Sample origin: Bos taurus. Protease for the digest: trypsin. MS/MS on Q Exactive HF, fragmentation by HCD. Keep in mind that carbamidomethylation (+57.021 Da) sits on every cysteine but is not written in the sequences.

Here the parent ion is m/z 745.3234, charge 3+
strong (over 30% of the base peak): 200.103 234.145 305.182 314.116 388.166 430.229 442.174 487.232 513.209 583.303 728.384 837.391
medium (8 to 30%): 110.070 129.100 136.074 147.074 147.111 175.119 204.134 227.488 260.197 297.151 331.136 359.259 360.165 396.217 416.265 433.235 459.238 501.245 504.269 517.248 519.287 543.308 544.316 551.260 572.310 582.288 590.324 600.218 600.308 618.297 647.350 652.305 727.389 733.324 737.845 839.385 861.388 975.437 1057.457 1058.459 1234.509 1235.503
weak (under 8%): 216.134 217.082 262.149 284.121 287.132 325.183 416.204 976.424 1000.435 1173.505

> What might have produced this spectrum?
RCTVTDQNSDGYGQTGTMSR (confident)

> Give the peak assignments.
837.391 → y8+
175.119 → y1+
652.305 → y6+
733.324 → b6+
551.260 → y5+
517.248 → b4+
618.297 → b5+
136.074 → imm. Y
1058.459 → y10+ isotope
1057.457 → y10+
1235.503 → b11+ isotope
1234.509 → b11+
861.388 → b7+
975.437 → b8+
1000.435 → y9+
262.149 → y2+

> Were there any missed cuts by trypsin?
After R1; 1 in total.

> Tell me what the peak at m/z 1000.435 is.
m/z 1000.435 corresponds to y9+, i.e. the last 9 residues (YGQTGTMSR), charge 1+.

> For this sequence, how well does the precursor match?
The expected m/z is 745.3235, making the error -0.2 ppm.

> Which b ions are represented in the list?
b4, b5, b6, b7, b8 and b11.